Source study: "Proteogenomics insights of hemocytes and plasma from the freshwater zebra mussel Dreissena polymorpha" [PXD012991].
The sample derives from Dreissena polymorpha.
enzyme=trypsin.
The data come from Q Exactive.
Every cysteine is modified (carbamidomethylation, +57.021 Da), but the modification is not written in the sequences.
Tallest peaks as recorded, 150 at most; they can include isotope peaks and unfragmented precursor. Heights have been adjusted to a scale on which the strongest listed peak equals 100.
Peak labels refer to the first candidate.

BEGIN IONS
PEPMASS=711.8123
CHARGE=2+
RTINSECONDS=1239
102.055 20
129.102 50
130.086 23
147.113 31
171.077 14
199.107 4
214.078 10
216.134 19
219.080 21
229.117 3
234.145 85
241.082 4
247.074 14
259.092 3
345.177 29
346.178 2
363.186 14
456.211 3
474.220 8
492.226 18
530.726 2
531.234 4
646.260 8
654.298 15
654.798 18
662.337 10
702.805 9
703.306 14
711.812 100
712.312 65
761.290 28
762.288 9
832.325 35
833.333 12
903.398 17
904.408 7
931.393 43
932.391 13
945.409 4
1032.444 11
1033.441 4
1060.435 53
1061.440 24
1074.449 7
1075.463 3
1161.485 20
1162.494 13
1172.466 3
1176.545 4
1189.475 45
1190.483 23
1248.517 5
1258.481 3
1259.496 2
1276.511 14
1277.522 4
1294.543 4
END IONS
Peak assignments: 147.113 (y1), 234.145 (y2), 363.186 (y3), 492.226 (y4), 662.337 (y6), 1176.545 (y11), 654.298 (y12++), 247.074 (b2), 531.234 (b5), 646.260 (b6), 761.290 (b7), 832.325 (b8), 931.393 (b9), 1060.435 (b10), 530.726 (b10++), 1189.475 (b11), 1276.511 (b12), 129.102 (y1-H2O), 130.086 (y1-NH3), 216.134 (y2-H2O), 345.177 (y3-H2O), 474.220 (y4-H2O), 219.080 (a2), 903.398 (a9), 1032.444 (a10), 1161.485 (a11), 1248.517 (a12), 702.805 (parent-H2O++), 711.812 (parent++), 229.117 (int(VE)), 241.082 (int(EE-H2O)), 259.092 (int(EE)), 102.055 (imm. E), 346.178 (y3-H2O isotope), 654.798 (y12++ isotope), 703.306 (parent-H2O++ isotope), 712.312 (parent++ isotope), 762.288 (b7 isotope), 833.333 (b8 isotope), 904.408 (a9 isotope), 932.391 (b9 isotope), 1033.441 (a10 isotope), 1061.440 (b10 isotope), 1162.494 (a11 isotope), 1190.483 (b11 isotope), 1277.522 (b12 isotope)
Candidate peptides: {"DMAGRDDAVEESK": "99%"}
Modifications: none; Calculated monoisotopic mass: 1421.6093 Da; Precursor error: +0.5 ppm; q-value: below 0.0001; Protein match: Myosin motor domain-containing protein (DPMN_026642, A0A9D4RDQ0); Species: Dreissena polymorpha; Precursor neutral mass: 1421.610 Da; Order taken from the database: A3-R5